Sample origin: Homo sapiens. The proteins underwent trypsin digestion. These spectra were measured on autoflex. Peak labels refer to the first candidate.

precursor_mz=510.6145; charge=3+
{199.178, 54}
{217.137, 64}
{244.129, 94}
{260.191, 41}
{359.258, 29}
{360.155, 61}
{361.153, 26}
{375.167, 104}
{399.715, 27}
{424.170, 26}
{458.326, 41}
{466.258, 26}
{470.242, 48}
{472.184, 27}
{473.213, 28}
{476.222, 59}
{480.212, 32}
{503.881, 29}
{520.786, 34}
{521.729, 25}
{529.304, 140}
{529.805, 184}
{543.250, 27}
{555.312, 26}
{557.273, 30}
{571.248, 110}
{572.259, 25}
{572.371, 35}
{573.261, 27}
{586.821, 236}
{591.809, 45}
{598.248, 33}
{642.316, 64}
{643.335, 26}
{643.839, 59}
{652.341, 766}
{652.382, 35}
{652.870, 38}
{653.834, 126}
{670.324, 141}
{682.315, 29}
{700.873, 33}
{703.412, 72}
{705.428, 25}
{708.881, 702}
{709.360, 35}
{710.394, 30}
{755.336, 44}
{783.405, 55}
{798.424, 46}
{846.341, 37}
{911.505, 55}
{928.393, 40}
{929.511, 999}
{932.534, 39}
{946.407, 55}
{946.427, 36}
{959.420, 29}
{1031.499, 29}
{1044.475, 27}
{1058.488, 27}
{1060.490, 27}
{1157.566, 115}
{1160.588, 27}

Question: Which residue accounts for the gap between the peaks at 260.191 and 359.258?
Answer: The interval measures 99.067 and matches valine (V), residue mass 99.068.

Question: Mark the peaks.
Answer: 260.191 y2, 359.258 y3, 458.326 y4, 572.371 y5, 703.412 y6, 929.511 y8, 529.304 y9^2+, 586.821 y10^2+, 652.341 y11^2+, 708.881 y12^2+, 911.505 y8-H2O, 520.786 y9-NH3^2+, 643.335 y11-H2O^2+, 643.839 y11-NH3^2+, 199.178 a2, 244.129 internal DK, 360.155 internal LMD, 375.167 internal MDK, 472.184 internal PEMN, 571.248 internal PEMNV, 529.805 y9^2+ isotope

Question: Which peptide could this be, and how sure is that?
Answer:
- ILMDKPEMNVVLK (very high, 99%)

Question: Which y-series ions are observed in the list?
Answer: y2, y3, y4, y5, y6, y8, y9, y10, y11 and y12.

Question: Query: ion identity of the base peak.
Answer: That's y8 at m/z 929.511, in other words the last 8 residues (PEMNVVLK), charge 1+.